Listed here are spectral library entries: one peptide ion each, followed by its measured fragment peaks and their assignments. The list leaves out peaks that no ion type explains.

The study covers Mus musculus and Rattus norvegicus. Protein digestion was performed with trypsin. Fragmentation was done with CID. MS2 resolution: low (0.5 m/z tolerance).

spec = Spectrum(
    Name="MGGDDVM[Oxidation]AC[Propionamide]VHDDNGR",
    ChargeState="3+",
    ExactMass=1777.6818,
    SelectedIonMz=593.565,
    mz_values=np.array([246.13, 346.17, 361.08, 476.22, 493.83, 529.38, 602.89, 652.47, 709.96, 713.37, 767.52, 796.05, 812.43, 824.54, 986.50]),
    intensity_values=np.array([3, 3, 3, 3, 6, 16, 15, 20, 21, 5, 9, 35, 2, 100, 2]),
    assignment=["b3", "y3", "b4", "b5", "y8++", "y9++", "y10++", "y11++", "y12++", "y6", "y13++", "y14++", "y7", "y15++", "y8"]
)
Probability: 90%